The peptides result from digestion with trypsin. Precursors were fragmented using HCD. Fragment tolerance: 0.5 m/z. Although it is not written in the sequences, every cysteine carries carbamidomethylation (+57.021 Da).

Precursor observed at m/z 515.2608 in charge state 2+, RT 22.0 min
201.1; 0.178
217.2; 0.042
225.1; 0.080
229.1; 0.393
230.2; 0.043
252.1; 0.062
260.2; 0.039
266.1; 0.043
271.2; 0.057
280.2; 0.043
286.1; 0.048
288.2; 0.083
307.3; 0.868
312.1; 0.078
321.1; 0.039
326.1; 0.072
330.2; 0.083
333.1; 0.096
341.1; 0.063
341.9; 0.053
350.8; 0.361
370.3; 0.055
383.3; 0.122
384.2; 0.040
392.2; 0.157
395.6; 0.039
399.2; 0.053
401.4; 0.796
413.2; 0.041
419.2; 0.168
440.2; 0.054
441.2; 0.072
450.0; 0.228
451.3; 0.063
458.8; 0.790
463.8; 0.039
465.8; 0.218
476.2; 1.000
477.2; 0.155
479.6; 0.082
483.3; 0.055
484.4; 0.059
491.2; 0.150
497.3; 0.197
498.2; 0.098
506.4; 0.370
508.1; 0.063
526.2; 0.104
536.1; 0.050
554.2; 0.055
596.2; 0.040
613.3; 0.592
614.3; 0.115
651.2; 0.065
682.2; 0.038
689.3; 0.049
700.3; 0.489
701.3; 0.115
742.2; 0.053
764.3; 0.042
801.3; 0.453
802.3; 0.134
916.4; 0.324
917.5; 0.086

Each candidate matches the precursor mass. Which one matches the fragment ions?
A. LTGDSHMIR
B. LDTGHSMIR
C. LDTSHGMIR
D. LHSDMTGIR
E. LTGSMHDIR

C.

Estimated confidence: 0.99
Explained peaks: y4 476.2, y5^2 307.3, y7^2 401.4, y8^2 458.8, y5 613.3, y6 700.3, y7 801.3, b2 229.1, p-H2O^2 506.4, y6^2 350.8, y8 916.4, a2 201.1, y3 419.2, y7-H2O^2 392.2, y4 13C 477.2, y7 13C 802.3, y6 13C 701.3, y5 13C 614.3, a5 526.2, y8 13C 917.5, b3 330.2, y2 288.2, b3-H2O 312.1, y2-NH3 271.2, b5 554.2, b7 742.2, b4-H2O 399.2, b5-H2O 536.1, y5-NH3 596.2, y6-H2O 682.2